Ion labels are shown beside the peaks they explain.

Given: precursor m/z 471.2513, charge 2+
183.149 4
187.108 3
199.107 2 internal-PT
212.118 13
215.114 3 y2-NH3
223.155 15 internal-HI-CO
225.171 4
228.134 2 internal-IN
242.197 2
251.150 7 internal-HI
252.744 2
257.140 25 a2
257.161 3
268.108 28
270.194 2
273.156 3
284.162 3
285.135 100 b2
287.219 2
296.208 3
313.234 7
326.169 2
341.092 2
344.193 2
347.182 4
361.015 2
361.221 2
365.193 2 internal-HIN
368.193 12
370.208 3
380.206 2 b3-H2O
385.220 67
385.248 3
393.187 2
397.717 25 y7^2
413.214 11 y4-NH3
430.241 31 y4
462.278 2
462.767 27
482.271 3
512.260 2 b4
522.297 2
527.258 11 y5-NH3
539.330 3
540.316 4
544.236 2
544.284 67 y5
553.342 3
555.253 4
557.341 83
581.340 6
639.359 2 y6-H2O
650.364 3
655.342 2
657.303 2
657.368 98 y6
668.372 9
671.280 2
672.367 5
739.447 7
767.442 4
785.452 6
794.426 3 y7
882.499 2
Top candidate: FHINPTGR
How sure: confident, 99%
Monoisotopic mass: 940.4879 Da; Mass error: +0.2 ppm; Explained intensity: 53%; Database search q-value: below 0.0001; From protein: S-adenosylmethionine synthase (metK, Q8KEG7); Observed mass: 940.488 Da
Likely also present: RIDPVSVR, 2+, precursor 471.28. Ions: b2 270.19, y3 361.22, b3 385.22, b4 482.27, y5 557.34, b5 581.34, b6 668.37, y6 672.37, b7 767.44, y7 785.45

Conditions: Taxonomy: Chlorobaculum tepidum TLS. Recorded for this sample: material: whole cell lysate; time: 40 hours post incubation. Proteins were proteolysed with trypsin. Fragmentation used: HCD.